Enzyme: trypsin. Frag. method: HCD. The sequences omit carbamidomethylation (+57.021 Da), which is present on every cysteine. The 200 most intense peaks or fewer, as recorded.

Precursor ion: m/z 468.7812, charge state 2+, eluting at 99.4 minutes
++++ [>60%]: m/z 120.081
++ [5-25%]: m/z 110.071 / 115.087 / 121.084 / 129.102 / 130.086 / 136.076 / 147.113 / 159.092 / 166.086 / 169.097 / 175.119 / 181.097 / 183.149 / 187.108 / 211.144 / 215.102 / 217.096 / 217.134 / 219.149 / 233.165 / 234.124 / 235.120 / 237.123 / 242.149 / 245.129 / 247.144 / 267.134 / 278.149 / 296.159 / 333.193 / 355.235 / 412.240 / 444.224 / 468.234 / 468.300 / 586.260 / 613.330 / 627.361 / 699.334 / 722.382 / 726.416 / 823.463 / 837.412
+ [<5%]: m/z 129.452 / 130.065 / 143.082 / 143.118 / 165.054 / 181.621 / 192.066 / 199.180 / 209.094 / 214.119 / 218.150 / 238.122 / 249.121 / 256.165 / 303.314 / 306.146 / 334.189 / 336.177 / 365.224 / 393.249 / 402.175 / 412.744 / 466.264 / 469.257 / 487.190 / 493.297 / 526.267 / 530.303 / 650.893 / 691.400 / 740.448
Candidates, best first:
* IPLFTFAK, probability 99%
PTMs: none
Monoisotopic mass: 935.5480 Da
Precursor error: -0.2 ppm
Explained intensity: 38%
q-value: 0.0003
Measured neutral mass: 935.548 Da
Residues whose order the peaks leave open: none
Marked peaks:
ion	m/z
immonium F	120.081
immonium F isotope	121.084
y1-H2O	129.102
y1-NH3	130.086
y1	147.113
a2	183.149
b2	211.144
y2	218.150
y3	365.224
y7^2	412.240
y7^2 isotope	412.744
y4	466.264
y5	613.330
y6	726.416
y7	823.463